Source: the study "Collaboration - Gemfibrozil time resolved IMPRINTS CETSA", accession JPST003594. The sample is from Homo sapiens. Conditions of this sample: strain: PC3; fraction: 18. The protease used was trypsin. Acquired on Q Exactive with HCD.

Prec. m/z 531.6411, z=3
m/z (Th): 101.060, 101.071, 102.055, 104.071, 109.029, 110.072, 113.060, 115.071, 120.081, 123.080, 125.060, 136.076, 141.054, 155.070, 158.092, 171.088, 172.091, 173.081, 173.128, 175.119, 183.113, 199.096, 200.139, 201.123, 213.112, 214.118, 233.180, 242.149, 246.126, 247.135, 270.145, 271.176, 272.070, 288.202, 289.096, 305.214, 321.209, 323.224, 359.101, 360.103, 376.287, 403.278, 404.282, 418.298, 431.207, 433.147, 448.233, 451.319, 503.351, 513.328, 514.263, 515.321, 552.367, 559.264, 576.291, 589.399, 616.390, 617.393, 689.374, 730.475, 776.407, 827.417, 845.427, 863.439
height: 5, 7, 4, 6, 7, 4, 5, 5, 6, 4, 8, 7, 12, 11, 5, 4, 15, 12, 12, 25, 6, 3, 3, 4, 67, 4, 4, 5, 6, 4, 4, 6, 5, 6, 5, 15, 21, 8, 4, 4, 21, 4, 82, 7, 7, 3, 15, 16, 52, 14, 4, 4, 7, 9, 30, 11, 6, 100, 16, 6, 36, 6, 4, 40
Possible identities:
* (+304.21)-VVNISSLQC(+57.02)LR | very high
Modifications: a TMTpro tag on the N-terminus and carbamidomethylation on C9; Calculated monoisotopic mass: 1591.9041 Da; Explained intensity: 62%; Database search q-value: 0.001; Protein match: Carbonyl reductase [NADPH] 3 (CBR3, O75828); Location: 135-145; Residues whose order the peaks leave open: none
Peak identities:
imm(Q) 101.071
y1-NH3 158.092
internal IS-CO 173.128
y1 175.119
internal IS-H2O 183.113
internal IS 201.123
internal VN 214.118
internal LQ 242.149
y2-NH3 271.176
y2 288.202
internal QC(+57.02) 289.096
intact tag 305.214
a1 376.287
b1 404.282
y3-NH3 431.207
y3 448.233
b2 503.351
y4-NH3 559.264
y4 576.291
a3 589.399
b3 617.393
y5 689.374
b4 730.475
y6 776.407
y7-H2O 845.427
y7 863.439